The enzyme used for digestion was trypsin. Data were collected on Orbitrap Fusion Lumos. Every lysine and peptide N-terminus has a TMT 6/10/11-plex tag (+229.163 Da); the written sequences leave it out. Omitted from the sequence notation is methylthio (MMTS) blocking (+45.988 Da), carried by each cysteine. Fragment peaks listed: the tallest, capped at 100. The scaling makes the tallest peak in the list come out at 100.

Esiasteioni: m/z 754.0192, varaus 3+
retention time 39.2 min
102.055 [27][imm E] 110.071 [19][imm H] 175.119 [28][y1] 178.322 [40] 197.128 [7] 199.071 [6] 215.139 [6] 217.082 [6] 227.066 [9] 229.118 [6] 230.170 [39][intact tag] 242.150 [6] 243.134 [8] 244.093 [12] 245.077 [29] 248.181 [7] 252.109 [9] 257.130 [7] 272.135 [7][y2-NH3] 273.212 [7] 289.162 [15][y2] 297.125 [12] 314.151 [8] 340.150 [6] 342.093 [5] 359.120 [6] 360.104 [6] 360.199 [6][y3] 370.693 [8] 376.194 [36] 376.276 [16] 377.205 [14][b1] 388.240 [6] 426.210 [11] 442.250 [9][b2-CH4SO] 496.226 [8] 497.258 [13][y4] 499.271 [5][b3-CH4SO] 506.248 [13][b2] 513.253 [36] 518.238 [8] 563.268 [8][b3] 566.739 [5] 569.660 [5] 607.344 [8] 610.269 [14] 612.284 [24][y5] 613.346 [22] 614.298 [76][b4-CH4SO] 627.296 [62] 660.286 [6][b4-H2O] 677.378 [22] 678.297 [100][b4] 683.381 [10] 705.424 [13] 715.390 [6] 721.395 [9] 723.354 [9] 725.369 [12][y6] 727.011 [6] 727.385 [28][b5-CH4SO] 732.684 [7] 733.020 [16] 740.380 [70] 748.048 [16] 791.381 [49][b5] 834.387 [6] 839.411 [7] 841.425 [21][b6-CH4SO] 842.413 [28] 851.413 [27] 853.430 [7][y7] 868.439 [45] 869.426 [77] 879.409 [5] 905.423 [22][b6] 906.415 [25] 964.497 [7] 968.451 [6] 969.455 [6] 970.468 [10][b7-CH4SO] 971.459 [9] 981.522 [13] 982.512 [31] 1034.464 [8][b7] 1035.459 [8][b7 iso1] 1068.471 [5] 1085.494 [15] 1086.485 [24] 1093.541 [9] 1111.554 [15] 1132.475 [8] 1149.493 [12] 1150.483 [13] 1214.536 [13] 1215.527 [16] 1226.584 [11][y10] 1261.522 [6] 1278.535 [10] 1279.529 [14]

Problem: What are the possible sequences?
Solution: M(+15.99)EGDLNEMEIQLS(+27.99)HANR
Conf.: 90%

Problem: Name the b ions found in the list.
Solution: b1, b2, b3, b4, b5, b6 and b7.

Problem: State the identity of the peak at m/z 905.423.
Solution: The peak at m/z 905.423 comes from b6, that is, the first 6 residues (MEGDLN), charge 1+.